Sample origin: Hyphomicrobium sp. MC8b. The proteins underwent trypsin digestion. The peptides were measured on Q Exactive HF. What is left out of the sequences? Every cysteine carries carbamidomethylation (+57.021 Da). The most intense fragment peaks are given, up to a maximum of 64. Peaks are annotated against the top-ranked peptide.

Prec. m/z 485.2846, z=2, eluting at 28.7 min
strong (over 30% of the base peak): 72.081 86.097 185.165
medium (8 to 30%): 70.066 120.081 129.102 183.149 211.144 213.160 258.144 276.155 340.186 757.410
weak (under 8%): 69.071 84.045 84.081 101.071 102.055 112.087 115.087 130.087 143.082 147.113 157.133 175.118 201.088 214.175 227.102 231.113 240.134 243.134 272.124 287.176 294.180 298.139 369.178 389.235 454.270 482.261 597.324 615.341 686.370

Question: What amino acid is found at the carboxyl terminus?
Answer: Lysine (K).

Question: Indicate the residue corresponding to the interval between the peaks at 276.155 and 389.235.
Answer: That is a gap of 113.080, so it matches leucine or isoleucine (L/I) (residue mass 113.084).

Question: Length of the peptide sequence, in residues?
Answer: 9 residues in total.

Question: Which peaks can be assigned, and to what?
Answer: 70.066 [imm. P]; 72.081 [imm. V]; 84.045 [imm. E-H2O]; 84.081 [imm. K-NH3]; 86.097 [imm. L/I]; 102.055 [imm. E]; 115.087 [int. AA-CO]; 129.102 [y1-H2O+]; 130.087 [y1-NH3+]; 143.082 [int. AA]; 147.113 [y1+]; 183.149 [int. PI-CO]; 185.165 [a2+]; 201.088 [int. AE]; 211.144 [int. PI]; 213.160 [b2+]; 227.102 [int. EP]; 243.134 [int. IE]; 258.144 [y2-H2O+]; 272.124 [int. AAE]; 276.155 [y2+]; 298.139 [int. AEP]; 340.186 [int. EPI]; 369.178 [int. AAEP]; 389.235 [y3+]; 597.324 [y5-H2O+]; 615.341 [y5+]; 686.370 [y6+]; 757.410 [y7+]

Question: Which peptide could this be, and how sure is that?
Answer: VIAAEPIEK (high)

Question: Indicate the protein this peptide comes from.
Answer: Acyl-coenzyme A dehydrogenase (SAMN04488557_4122, A0A1I7NWQ1, Hyphomicrobium facile), residues 780 to 788.